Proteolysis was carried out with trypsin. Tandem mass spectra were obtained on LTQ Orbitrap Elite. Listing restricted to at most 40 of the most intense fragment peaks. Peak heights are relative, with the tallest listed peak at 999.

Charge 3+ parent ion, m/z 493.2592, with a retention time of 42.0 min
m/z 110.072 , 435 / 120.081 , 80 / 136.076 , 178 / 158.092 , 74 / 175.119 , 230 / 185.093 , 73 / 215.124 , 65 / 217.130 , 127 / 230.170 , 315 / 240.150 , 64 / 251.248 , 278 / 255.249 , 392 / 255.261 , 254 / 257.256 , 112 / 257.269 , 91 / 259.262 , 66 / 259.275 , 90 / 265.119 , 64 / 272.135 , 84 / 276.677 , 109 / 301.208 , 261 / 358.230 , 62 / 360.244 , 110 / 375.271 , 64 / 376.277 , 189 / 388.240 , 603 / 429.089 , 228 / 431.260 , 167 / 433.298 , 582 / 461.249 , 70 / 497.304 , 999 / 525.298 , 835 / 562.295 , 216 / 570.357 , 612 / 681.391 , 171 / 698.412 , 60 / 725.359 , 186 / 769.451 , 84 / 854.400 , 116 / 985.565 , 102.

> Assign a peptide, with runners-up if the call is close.
[TMT6plex]-ASHVEYTTANR (99%)

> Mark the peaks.
immonium H	110.072
immonium Y	136.076
y1-NH3	158.092
y1	175.119
cleaved tag	230.170
int. YT	265.119
y2-NH3	272.135
b1	301.208
a2	360.244
b2	388.240
y4	461.249
a3	497.304
b3	525.298
y5	562.295
y6	725.359
y7	854.400

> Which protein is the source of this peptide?
Elongation factor Tu (A0A3Q2GD18), residues 105 to 115; it is shared, with other genes numbering 1.

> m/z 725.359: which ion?
m/z 725.359 corresponds to y6, i.e. the last 6 residues (YTTANR), charge 1+.